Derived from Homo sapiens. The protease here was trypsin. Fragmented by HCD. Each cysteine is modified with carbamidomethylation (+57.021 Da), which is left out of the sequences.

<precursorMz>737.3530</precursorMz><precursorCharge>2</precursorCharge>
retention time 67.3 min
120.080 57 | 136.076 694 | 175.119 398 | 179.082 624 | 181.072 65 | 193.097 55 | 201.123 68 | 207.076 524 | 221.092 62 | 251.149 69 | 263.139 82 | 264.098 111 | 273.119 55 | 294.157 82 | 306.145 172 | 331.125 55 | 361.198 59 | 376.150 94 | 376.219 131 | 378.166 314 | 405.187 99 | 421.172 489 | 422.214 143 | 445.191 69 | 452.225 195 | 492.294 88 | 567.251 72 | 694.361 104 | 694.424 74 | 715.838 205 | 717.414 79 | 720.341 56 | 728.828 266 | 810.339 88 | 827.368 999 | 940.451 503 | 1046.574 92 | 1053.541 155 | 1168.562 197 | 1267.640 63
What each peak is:
m/z 175.119: y1 +R
m/z 452.225: y3 +YN
m/z 567.251: y4 +D
m/z 827.368: y6 +PY
m/z 940.451: y7 +L
m/z 1053.541: y8 +I
m/z 1168.562: y9 +D
m/z 1267.640: y10 +V
m/z 207.076: b1 +[Carbamyl]-Y
m/z 306.145: b2 +V
m/z 421.172: b3 +D
m/z 810.339: y6-NH3
m/z 179.082: a1
m/z 376.150: internal PYD
m/z 136.076: Imm-Y
Matches:
1. [Carbamyl]-YVDILPYDYNR - confident, 99%
Formula: C68H96N16O21 | Calculated monoisotopic mass: 1472.6936 Da | Precursor mass error: -1.5 ppm | Bonds covered: 8 of 10 | Stretches of unproven order: P6-Y7, Y9-N10